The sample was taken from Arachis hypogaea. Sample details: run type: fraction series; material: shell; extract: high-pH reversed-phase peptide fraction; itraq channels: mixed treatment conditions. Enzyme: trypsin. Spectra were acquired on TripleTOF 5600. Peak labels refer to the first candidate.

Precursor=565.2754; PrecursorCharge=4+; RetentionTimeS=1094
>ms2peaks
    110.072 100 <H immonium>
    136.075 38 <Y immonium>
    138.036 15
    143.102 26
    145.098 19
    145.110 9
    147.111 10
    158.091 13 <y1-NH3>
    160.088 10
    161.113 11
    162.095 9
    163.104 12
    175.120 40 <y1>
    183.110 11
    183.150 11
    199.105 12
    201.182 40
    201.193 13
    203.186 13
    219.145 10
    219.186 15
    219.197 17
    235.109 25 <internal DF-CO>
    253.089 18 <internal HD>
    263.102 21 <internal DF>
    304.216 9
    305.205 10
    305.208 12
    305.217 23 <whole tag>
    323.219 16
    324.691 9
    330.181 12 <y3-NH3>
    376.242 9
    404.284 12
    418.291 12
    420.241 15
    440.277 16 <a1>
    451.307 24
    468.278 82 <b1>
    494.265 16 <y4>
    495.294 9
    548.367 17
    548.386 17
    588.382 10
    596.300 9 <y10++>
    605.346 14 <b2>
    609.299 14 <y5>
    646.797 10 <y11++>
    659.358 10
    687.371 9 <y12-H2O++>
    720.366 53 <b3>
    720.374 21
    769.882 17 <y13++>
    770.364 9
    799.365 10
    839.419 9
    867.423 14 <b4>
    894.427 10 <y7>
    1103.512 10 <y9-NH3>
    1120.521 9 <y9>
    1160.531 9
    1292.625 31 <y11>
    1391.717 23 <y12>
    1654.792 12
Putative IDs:
- (itraq8)-YHDFVTAPEREDFTAR - 99%
Modified residues: an iTRAQ 8-plex tag on the N-terminus; Elemental formula: C94[13C]7H148N27[15N]O31; Monoisotopic mass: 2257.1070 Da; Matched intensity: 55%; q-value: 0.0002; Species: Arachis hypogaea; Neutral mass: 2257.072 Da; Stretches of unproven order: P8-E9, R10-E11, F13-A15